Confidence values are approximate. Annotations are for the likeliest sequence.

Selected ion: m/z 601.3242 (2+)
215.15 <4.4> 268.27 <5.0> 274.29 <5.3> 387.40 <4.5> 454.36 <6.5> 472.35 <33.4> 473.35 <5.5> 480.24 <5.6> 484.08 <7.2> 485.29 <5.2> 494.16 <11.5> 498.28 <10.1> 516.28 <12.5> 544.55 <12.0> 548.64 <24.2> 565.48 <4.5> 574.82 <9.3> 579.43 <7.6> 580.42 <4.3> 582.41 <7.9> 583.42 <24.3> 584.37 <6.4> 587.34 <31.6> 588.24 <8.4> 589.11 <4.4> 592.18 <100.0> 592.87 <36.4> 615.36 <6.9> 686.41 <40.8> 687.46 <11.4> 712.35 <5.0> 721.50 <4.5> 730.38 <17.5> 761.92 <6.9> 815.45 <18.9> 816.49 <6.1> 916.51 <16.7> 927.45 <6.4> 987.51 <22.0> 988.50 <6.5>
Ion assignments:
215.15	b2
268.27	b3-H2O
454.36	y4-H2O
472.35	y4
473.35	y4 iso1
494.16	y9++
498.28	b5-H2O
516.28	b5
587.34	y5
588.24	y5 iso1
592.18	prec-H2O++
615.36	b6
686.41	y6
687.46	y6 iso1
712.35	b7-H2O
730.38	b7
815.45	y7
816.49	y7 iso1
916.51	y8
987.51	y9
988.50	y9 iso1
Putative peptide: ITATEVDPSLR
Posterior probability: 0.99
Formula: C51H88N14O19
Calculated mass: 1200.6350 Da
Matched intensity: 67%
Cleavages seen: 6 of 10
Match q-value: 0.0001
Order taken from the database: I1-T2, P8-R11

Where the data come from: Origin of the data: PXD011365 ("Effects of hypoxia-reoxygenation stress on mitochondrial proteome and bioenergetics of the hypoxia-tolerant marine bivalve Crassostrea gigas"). The sample originates from Magallana gigas. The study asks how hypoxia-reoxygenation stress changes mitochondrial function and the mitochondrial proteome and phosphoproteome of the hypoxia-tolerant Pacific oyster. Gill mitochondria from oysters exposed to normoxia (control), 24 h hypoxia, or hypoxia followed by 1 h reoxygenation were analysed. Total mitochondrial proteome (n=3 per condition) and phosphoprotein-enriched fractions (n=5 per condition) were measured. Sample conditions: material: gill mitochondria; extract: phosphoprotein-enriched mitochondrial proteins. Peptides were produced with trypsin as the protease. The experiment used CID for fragmentation. Fragment tolerance: 0.5 m/z.